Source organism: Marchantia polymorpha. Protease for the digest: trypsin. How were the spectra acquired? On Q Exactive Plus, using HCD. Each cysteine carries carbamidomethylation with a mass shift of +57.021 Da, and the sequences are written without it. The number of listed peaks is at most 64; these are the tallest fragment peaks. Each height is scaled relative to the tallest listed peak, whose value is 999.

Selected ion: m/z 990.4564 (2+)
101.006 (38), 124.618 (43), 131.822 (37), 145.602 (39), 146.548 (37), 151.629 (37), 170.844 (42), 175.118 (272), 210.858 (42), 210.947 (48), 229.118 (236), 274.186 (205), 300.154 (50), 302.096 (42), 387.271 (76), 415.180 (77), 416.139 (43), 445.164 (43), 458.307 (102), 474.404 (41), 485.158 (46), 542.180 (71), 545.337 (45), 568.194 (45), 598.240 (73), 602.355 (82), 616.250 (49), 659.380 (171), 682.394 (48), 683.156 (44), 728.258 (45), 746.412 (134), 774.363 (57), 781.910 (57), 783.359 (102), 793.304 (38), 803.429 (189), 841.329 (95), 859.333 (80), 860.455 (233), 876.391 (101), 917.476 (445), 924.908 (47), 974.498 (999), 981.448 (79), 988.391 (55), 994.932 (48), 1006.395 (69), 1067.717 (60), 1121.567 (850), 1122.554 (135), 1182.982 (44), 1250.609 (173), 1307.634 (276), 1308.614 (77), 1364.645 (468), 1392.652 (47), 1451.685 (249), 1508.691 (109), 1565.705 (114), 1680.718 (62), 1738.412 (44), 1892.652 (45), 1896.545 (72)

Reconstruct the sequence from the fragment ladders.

At charge 2+, a precursor m/z of 990.4564 gives a neutral mass of 1978.898 Da.

y ions: C-terminus first, starting mass water plus a proton (19.018):
y1 175.118: +156.100 = R
y2 274.186: +99.068 = V
y3 387.271: +113.085 = L/I
y4 458.307: +71.036 = A
y5 545.337: +87.030 = S
y6 602.355: +57.018 = G
y7 659.380: +57.025 = G
y8 746.412: +87.032 = S
y9 803.429: +57.017 = G
y10 860.455: +57.026 = G
y11 917.476: +57.021 = G
y12 974.498: +57.022 = G
y13 1121.567: +147.069 = F
y14 1250.609: +129.042 = E
y15 1307.634: +57.025 = G
y16 1364.645: +57.011 = G
y17 1451.685: +87.040 = S
y18 1508.691: +57.006 = G
y19 1565.705: +57.014 = G
MH+ minus the last y ion: 414.20 = an unassigned stretch

The b-ion series, read from the N-terminus, with a start of 1.007 (one proton):
b2 229.118: +228.111 = possibly D + L/I, or E + V, or M + P (order not shown)
b3 300.154: +71.036 = A
b4 415.180: +115.026 = D
b(n) 616.250: +201.070 = possibly N + S (order not shown)
b(n) 859.333: +243.083 = possibly D + Q, or E + N, or G + W (order not shown)
b(n) 1006.395: +147.062 = F

Together the steps give {228.111}ADGGSGGEFGGGGSGGSALVR, with each open stretch written as its mass. Mass does not tell L from I, so L stands for either.

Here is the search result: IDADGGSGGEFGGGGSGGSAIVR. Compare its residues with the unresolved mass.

Gap 228.111 -> ID (228.111)
Total: 1978.898 Da calculated, 1978.898 Da from the precursor.

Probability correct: 99%
Fragment ions: y1 175.118; b2 229.118; y2 274.186; b3 300.154; internal-DAD 302.096; y3 387.271; b4 415.180; y4 458.307; y5 545.337; b7-H2O 598.240; y6 602.355; b7 616.250; y7 659.380; y8 746.412; y19-H2O 2+ 774.363; y19 2+ 783.359; y9 803.429; b10-H2O 841.329; b10 859.333; y10 860.455; y21 2+ 876.391; y11 917.476; y22-H2O 2+ 924.908; y12 974.498; precursor-H2O 2+ 981.448; b11-H2O 988.391; b11 1006.395; y13 1121.567; y14 1250.609; y15 1307.634; y16 1364.645; y17 1451.685; y18 1508.691; y19 1565.705